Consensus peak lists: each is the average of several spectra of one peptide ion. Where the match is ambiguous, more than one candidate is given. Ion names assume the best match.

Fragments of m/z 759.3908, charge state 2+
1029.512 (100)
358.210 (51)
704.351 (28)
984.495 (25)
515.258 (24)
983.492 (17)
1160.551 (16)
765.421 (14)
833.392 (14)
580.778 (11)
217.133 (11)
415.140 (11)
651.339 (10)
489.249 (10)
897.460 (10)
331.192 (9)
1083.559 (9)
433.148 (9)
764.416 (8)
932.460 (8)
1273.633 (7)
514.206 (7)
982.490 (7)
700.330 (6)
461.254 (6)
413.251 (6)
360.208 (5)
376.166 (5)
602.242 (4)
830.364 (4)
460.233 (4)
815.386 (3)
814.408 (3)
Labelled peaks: 331.19 is y3 +PSK | 460.23 is y4 +E | 704.35 is y6 +PF | 833.39 is y7 +E | 932.46 is y8 +V | 1029.51 is y9 +P | 515.26 is y9^2 | 1160.55 is y10 +M | 580.78 is y10^2 | 1273.63 is y11 +L | 358.21 is b3 +MLL | 489.25 is b4 +M | 814.41 is b7 +PVE | 815.39 is y7-18 | 217.13 is a2 | 461.25 is a4
Putative peptide: MLLMPVEPFEPSK - near certain, 99%
Monoisotopic mass: 1516.7670 Da; Explained intensity: 66%; Stretches of unproven order: M1-L2, P8-F9, P11-K13

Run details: The sample is from Zea mays. The experiment used CID for fragmentation.